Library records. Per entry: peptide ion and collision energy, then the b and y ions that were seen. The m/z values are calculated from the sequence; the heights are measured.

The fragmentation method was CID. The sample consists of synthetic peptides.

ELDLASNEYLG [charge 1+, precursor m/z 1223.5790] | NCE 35
- 542.282 (20) b5
- 595.272 (20) y5
- 629.314 (30) b6
- 682.304 (60) y6
- 743.357 (40) b7
- 753.341 (40) y7
- 866.425 (40) y8
- 872.400 (210) b8
- 981.452 (30) y9
- 1035.463 (709) b9
- 1148.547 (999) b10

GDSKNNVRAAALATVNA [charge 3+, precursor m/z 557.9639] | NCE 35
- 204.098 (183) y2
- 303.166 (21) y3
- 404.214 (32) y4
- 475.251 (43) y5
- 507.260 (21) b10^2
- 528.812 (516) y11^2
- 542.778 (21) b11^2
- 599.320 (172) b12^2
- 634.839 (408) b13^2
- 685.363 (505) b14^2
- 734.897 (999) b15^2
- 791.918 (258) b16^2

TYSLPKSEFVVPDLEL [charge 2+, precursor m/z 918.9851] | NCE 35
- 586.308 (839) y5
- 626.335 (20) b11^2
- 685.377 (250) y6
- 686.872 (110) y12^2
- 732.374 (10) b13^2
- 743.414 (10) y13^2
- 784.445 (20) y7
- 786.930 (10) y14^2
- 788.917 (90) b14^2
- 853.438 (130) b15^2
- 906.457 (10) b8
- 1053.525 (30) b9
- 1152.594 (240) b10
- 1251.662 (999) b11
- 1372.736 (50) y12
- 1463.742 (10) b13
- 1576.826 (20) b14